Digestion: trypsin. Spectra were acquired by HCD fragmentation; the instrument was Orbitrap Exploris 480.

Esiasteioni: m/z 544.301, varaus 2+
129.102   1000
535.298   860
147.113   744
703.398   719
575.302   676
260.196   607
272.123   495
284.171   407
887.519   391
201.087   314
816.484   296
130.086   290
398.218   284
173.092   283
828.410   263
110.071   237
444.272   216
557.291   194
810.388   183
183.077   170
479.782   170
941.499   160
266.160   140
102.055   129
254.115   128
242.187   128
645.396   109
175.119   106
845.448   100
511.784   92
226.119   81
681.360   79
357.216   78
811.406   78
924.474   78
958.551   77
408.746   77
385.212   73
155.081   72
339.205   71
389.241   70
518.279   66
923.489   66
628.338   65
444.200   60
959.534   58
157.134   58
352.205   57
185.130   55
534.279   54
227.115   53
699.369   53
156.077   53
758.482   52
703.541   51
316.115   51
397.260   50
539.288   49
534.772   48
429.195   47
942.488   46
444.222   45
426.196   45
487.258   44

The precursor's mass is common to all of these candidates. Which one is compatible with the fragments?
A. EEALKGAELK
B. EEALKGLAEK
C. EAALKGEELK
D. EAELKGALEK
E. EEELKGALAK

C. A count of matched b and y ions gives 11 for A, 7 for B, 19 for C, 12 for D and 4 for E.

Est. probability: 0.99
Peak annotations:
- 129.102: y_1-H2O
- 535.298: p-H2O++
- 147.113: y_1
- 703.398: y_6
- 575.302: y_5
- 260.196: y_2
- 272.123: b_3
- 887.519: y_8
- 201.087: b_2
- 816.484: y_7
- 130.086: y_1-NH3
- 173.092: a_2
- 828.410: b_8
- 444.272: y_8++
- 557.291: y_5-H2O
- 810.388: b_8-H2O
- 183.077: b_2-H2O
- 479.782: y_9++
- 941.499: b_9
- 102.055: a_1
- 254.115: b_3-H2O
- 242.187: y_2-H2O
- 681.360: b_7-H2O
- 357.216: a_4
- 924.474: b_9-NH3
- 958.551: y_9
- 408.746: y_7++
- 385.212: b_4
- 389.241: y_3
- 518.279: y_4
- 923.489: b_9-H2O
- 157.134: internal-AL-CO
- 352.205: y_6++
- 185.130: internal-AL
- 699.369: b_7
- 316.115: internal-GEE
- 429.195: internal-GEEL